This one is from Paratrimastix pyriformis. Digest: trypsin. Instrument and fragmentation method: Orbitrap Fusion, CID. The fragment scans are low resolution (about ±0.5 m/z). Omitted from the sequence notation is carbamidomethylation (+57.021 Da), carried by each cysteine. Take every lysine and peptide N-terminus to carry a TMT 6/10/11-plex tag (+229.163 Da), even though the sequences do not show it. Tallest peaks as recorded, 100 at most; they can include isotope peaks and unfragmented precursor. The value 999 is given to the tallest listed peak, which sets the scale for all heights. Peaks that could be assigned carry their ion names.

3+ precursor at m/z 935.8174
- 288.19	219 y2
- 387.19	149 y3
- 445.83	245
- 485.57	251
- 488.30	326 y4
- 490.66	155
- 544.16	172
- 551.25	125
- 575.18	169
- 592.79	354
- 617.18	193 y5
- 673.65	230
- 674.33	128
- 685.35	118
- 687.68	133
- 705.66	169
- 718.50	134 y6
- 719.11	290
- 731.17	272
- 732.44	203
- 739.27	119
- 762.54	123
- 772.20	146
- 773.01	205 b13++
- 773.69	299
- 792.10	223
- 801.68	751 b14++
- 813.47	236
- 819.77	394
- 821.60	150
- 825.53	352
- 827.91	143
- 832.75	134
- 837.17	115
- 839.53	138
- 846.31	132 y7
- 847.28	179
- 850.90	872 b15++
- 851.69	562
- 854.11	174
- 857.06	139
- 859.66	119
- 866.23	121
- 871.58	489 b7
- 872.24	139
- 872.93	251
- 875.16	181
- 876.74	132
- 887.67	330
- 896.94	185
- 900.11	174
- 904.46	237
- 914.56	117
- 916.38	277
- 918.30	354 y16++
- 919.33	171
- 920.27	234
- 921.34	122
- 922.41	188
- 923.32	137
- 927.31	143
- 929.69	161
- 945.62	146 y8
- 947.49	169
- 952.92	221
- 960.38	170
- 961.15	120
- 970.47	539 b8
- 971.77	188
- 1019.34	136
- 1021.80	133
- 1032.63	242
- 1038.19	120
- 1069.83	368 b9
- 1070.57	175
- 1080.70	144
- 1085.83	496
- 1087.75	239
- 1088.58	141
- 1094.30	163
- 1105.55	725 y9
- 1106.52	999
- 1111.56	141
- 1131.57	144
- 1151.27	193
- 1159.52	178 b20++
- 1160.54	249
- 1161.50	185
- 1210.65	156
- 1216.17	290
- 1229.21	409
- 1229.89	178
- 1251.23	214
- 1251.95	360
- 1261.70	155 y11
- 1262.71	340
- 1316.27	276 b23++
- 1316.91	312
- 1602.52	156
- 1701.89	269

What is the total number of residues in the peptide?
Peptide length = 24 residues.

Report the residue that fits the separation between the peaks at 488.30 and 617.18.
A difference of 128.88 is observed; it matches glutamate (E), residue mass 129.04.

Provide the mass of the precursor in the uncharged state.
2804.430 Da, found by subtracting 1.00728 from the m/z and multiplying the difference by 3.

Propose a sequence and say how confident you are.
VTDGAVVVVDCAEGVCVQTETVLR
Estimated confidence: firm

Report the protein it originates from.
Elongation factor 2 (PAPYR_8680, A0ABQ8UCI6), residues 182 to 205.

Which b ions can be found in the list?
b7, b8, b9, b13, b14, b15, b20 and b23.

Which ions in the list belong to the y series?
y2, y3, y4, y5, y6, y7, y8, y9, y11 and y16.

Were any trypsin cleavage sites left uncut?
There are none.